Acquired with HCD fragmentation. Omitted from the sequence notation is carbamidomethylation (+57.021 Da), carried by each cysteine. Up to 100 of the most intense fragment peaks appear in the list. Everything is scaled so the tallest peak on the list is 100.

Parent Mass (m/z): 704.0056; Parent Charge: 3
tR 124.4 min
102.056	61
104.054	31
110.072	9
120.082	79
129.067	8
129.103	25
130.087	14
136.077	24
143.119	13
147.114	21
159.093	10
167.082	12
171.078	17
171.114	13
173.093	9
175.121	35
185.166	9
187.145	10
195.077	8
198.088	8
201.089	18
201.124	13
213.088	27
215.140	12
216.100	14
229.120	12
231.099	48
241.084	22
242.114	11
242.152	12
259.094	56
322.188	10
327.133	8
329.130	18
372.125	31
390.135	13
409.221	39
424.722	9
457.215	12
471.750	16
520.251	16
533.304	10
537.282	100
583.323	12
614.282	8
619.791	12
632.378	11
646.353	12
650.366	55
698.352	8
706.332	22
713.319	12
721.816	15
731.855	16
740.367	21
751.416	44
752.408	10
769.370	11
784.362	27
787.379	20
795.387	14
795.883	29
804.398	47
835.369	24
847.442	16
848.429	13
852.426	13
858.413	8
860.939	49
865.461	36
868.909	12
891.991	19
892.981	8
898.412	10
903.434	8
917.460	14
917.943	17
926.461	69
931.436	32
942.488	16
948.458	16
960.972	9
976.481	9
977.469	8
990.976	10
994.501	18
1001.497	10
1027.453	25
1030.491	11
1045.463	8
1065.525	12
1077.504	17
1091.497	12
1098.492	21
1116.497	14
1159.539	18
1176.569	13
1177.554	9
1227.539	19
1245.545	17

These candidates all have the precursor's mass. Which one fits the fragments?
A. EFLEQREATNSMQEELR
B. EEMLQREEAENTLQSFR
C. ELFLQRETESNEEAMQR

Pick B, EEMLQREEAENTLQSFR. Matching the b and y ions to the spectrum gives 2 for A, 20 for B and 2 for C.

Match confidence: 99%
Fragment assignments:
ion	m/z
y1+	175.121
y2+	322.188
y3+	409.221
y4+	537.282
y5+	650.366
y6+	751.416
y7+	865.461
y8+	994.501
y9+	1065.525
y12++	740.367
y13++	804.398
y14++	860.939
y15++	926.461
y16++	990.976
b2+	259.094
b3+	390.135
b6+	787.379
b8+	1045.463
b9+	1116.497
b10+	1245.545
y4-NH3+	520.251
y7-H2O+	847.442
y7-NH3+	848.429
y7-NH3++	424.722
y8-H2O+	976.481
y8-NH3+	977.469
y10-H2O+	1176.569
y10-NH3+	1177.554
y12-NH3++	731.855
y13-H2O++	795.387
y13-NH3++	795.883
y14-NH3++	852.426
y15-H2O++	917.460
y15-NH3++	917.943
b2-H2O+	241.084
b3-H2O+	372.125
b6-H2O+	769.370
b7-H2O+	898.412
b8-H2O+	1027.453
b9-H2O+	1098.492
b10-H2O+	1227.539
b10-H2O++	614.282
b12-H2O++	721.816
a1+	102.056
a2+	231.099
int EA-CO	173.093
int TL-CO	187.145
int NT-H2O	198.088
int EA	201.089
int TL	215.140
int NT	216.100
int LQ	242.152
immonium M	104.054
immonium F	120.082